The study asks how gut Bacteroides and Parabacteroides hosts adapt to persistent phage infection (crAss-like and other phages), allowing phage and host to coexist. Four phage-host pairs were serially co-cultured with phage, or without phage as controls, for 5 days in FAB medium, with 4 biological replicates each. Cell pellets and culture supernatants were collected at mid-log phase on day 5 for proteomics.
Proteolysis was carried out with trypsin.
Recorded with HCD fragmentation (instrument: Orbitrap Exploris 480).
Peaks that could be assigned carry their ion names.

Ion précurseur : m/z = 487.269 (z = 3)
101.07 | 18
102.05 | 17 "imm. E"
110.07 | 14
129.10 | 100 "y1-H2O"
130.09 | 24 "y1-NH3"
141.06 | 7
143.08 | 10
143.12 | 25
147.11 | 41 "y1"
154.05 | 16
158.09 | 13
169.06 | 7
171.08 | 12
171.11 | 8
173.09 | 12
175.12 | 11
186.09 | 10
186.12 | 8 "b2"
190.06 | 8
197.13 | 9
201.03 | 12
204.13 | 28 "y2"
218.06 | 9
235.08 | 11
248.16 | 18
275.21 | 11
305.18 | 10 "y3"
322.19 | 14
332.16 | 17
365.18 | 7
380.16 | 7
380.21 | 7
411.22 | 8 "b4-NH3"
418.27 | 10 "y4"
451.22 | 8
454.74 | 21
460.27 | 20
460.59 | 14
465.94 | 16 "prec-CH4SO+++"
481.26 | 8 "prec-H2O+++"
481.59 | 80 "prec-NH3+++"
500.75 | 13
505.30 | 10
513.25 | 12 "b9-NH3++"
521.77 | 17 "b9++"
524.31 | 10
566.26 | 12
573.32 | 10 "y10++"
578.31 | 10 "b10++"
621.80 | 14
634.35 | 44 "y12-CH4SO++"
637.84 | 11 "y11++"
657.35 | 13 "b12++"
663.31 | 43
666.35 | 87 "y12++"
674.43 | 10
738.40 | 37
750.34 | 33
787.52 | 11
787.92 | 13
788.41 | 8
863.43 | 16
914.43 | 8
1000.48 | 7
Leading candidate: KGELRPM(ox)VDLTGK
Reliability: 99%
Calculated mass: 1458.7864 Da | Bond coverage: 7 of 12 | Residues the ladder does not order: L4-D9